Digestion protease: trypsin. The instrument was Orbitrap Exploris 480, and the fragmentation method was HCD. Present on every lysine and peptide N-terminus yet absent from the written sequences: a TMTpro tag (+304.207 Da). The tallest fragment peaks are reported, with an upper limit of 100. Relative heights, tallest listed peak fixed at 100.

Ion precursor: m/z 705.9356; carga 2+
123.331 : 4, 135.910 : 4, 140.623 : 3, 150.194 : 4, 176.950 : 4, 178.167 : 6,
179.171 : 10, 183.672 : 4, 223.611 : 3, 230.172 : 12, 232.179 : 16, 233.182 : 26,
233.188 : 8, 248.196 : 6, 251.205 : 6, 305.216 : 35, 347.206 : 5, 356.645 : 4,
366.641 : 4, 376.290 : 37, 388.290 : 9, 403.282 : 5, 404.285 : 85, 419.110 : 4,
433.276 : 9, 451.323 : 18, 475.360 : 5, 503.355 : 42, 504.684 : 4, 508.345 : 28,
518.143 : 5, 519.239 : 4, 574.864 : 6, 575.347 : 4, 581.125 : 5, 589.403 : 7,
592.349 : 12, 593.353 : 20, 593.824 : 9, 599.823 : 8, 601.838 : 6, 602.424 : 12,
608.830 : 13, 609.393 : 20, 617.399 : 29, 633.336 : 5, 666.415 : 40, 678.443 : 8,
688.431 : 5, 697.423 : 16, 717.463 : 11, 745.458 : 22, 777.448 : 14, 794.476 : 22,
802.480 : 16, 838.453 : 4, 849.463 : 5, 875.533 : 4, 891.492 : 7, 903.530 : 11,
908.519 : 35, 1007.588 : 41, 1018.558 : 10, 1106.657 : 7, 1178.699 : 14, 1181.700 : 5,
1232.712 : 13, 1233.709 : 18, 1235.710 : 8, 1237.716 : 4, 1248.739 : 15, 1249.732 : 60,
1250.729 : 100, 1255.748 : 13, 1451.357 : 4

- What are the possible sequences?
  VVNQGTGK, probability 99%

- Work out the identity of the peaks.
  404.285 -> b1; 503.355 -> b2; 1007.588 -> y7; 666.415 -> y4; 376.290 -> a1; 305.216 -> tag ion; 908.519 -> y6; 617.399 -> b3; 508.345 -> y2; 745.458 -> b4; 794.476 -> y5; 609.393 -> y3; 451.323 -> y1; 802.480 -> b5; 697.423 -> p-NH3++; 777.448 -> y5-NH3; 903.530 -> b6; 717.463 -> a4; 589.403 -> a3; 891.492 -> y6-NH3; 475.360 -> a2; 875.533 -> a6

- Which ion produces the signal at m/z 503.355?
  Ion b2 is the peak at m/z 503.355: the first 2 residues (VV), charge 1+.